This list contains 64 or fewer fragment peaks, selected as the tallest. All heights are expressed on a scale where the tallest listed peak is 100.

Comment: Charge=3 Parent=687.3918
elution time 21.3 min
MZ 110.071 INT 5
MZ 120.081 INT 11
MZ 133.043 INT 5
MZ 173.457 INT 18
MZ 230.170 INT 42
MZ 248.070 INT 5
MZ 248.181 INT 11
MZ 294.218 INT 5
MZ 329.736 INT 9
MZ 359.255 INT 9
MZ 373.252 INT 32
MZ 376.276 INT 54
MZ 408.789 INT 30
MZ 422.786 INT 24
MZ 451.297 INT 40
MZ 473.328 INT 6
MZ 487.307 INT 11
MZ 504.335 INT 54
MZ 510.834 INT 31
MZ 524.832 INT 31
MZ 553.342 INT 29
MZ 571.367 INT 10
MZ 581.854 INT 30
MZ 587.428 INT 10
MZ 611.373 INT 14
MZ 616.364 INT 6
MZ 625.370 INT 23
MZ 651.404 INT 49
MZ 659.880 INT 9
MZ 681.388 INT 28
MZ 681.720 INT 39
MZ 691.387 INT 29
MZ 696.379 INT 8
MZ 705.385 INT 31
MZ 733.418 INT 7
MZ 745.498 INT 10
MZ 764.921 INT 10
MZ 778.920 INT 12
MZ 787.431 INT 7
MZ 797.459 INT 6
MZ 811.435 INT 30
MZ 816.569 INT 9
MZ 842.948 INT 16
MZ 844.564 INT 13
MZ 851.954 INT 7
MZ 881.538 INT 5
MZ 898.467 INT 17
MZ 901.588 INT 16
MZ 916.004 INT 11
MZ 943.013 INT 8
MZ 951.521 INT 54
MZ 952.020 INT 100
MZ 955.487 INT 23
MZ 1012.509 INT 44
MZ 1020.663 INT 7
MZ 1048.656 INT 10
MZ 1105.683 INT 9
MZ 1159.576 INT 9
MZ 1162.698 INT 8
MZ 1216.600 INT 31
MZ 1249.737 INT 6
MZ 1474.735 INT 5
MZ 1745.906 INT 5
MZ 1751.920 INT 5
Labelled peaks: 120.081: immonium F; 133.043: immonium C(cam); 230.170: cleaved tag; 248.070: internal SC(+57.02); 294.218: b1++; 329.736: b2++; 373.252: b3++; 376.276: y1; 422.786: b4++; 451.297: b5++; 487.307: y2-NH3; 504.335: y2; 524.832: b6++; 553.342: b7++; 581.854: b8++; 587.428: b1; 616.364: b9-H2O++; 625.370: b9++; 651.404: y3; 681.388: precursor-H2O+++; 681.720: precursor-NH3+++; 696.379: b10-H2O++; 705.385: b10++; 745.498: b3; 778.920: b11++; 811.435: y4; 816.569: a4; 842.948: b12++; 844.564: b4; 898.467: y5; 901.588: b5; 955.487: y6; 1012.509: y7; 1020.663: a6; 1048.656: b6; 1105.683: b7; 1159.576: y8; 1162.698: b8; 1216.600: y9; 1249.737: b9
Plausible peptides: {"(+229.16)-K(+229.16)ASVGFGGSC(+57.02)FQK(+229.16)": "99%"}
Monoisotopic mass: 2059.1493 Da
Precursor mass error: +2.1 ppm
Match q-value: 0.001
Protein's organism: Homo sapiens
Cleavage: one end was not made by the enzyme
Order not fixed by the main ion series: none

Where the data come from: The sample derives from Homo sapiens. Sample conditions: material: sperm from semen; clinical group: normal. Protease: trypsin. MS/MS on Orbitrap Fusion, fragmentation by HCD.